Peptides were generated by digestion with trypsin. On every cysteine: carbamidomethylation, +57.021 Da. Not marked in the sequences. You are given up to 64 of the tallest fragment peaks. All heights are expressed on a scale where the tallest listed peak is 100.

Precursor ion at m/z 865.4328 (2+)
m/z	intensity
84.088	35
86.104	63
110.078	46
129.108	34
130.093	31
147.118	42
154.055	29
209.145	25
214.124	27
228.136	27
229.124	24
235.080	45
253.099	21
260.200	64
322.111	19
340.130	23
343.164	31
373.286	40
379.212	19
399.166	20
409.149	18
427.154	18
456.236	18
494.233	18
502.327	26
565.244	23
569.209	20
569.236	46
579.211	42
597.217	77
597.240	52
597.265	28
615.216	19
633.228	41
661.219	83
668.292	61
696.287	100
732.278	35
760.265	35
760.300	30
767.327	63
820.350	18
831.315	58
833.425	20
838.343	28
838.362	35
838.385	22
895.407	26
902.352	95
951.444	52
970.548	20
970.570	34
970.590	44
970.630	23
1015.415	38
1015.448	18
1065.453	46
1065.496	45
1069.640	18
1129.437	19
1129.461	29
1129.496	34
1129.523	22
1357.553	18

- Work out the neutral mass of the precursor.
  M = (m/z − 1.00728) × 2 = 1728.851 Da.

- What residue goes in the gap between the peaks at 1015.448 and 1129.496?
  Gap: 114.048 | Match: asparagine (N) | Residue mass: 114.043

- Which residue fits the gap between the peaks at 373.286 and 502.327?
  The gap is 129.041, which matches glutamate (E), residue mass 129.043.

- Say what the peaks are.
  147.118 → y1 +K
260.200 → y2 +L
373.286 → y3 +L
502.327 → y4 +E
970.590 → y9
1069.640 → y10 +V
235.080 → b2 +SM[Oxidation]
322.111 → b3 +S
409.149 → b4 +S
661.219 → b6 +DH
760.300 → b7 +V
831.315 → b8 +A
902.352 → b9 +A
1015.448 → b10 +L
1129.496 → b11 +N
565.244 → b11²⁺
1357.553 → b13 +VE
696.287 → b7-CH4SO
767.327 → b8-CH4SO
838.362 → b9-CH4SO
951.444 → b10-CH4SO
1065.496 → b11-CH4SO
633.228 → a6
340.130 → int(SDH)
343.164 → int(NVE)
379.212 → int(HVAA)
427.154 → int(SSDH)

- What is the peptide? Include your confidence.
  1) SM[Oxidation]SSDHVAALNVELLK (prob. 99%)